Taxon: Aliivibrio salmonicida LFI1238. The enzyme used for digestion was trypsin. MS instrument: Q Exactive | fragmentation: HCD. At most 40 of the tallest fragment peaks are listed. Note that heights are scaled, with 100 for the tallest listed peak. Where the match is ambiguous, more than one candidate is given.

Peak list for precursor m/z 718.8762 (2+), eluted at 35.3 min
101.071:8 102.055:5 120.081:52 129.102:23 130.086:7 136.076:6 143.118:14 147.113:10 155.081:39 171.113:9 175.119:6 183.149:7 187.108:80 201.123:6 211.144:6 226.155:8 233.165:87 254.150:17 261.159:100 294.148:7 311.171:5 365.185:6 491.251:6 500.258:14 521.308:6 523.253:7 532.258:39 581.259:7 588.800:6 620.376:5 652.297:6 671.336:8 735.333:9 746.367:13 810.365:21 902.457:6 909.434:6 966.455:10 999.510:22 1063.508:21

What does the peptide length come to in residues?
Residue count: 14.

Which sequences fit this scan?
LFLPGVGTASEAM(ox)K
Certainty: 99%

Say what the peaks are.
102.055 is immonium E | 120.081 is immonium F | 129.102 is y1-H2O | 130.086 is y1-NH3 | 147.113 is y1 | 155.081 is internal PG | 183.149 is internal LP-CO | 211.144 is internal LP | 233.165 is a2 | 254.150 is internal PGV | 261.159 is b2 | 294.148 is y2 | 311.171 is internal PGVG | 365.185 is y3 | 500.258 is y11-CH4SO^2+ | 523.253 is y11-H2O^2+ | 532.258 is y11^2+ | 581.259 is y5 | 588.800 is y12^2+ | 652.297 is y6 | 735.333 is y7-H2O | 746.367 is y8-CH4SO | 810.365 is y8 | 902.457 is y10-CH4SO | 909.434 is y9 | 966.455 is y10 | 999.510 is y11-CH4SO | 1063.508 is y11

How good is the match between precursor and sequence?
Since the calculated m/z is 718.8763, the error works out to -0.2 ppm.